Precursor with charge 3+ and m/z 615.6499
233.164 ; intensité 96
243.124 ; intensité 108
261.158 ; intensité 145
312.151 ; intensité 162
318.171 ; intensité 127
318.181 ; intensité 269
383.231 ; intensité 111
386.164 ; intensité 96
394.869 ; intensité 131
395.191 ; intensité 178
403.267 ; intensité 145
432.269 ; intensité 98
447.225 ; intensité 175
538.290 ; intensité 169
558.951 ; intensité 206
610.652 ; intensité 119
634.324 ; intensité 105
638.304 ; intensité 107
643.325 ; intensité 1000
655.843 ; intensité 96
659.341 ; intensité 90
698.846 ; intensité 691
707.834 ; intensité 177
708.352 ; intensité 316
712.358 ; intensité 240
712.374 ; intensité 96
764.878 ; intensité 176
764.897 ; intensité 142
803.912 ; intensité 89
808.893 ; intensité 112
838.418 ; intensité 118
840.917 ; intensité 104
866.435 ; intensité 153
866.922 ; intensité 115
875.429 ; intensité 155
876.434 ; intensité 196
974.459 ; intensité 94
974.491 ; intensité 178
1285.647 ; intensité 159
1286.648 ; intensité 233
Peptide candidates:
#1 LGFLEPDVVYHEALDK | very likely
Calculated monoisotopic mass: 1843.9356 Da
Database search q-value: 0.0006
Protein match: Glutamate mutase sigma subunit (NEF87_002586, A0ABY6HS12)
Position in protein: 59-74
Species: Candidatus Lokiarchaeum
Order taken from the database: P6-V8, H11-K16
What each peak is: internal FL-CO = 233.164, internal FL = 261.158, b3 = 318.181, internal GFLE = 447.225, y14 3+ = 558.951, y11-H2O 2+ = 634.324, y11 2+ = 643.325, y12-H2O 2+ = 698.846, y12 2+ = 707.834, y6 = 712.358, b15-H2O 2+ = 840.917, y15 2+ = 866.435, y7 = 875.429, y8 = 974.491, y11 = 1285.647, y11 iso1 = 1286.648

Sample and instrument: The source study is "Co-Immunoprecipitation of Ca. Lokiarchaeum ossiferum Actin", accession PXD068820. Sample origin: Candidatus Lokiarchaeum ossiferum. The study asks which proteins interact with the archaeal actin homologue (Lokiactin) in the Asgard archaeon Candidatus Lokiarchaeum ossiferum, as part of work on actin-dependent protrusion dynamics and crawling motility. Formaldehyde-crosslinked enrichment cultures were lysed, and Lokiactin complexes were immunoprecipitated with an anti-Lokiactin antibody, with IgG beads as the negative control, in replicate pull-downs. Conditions of this sample: material: formaldehyde-crosslinked cell lysate; treatment: IgG beads (control); extract: immunoprecipitation, on-bead digest. Digestion enzyme: trypsin. MS instrument: timsTOF HT.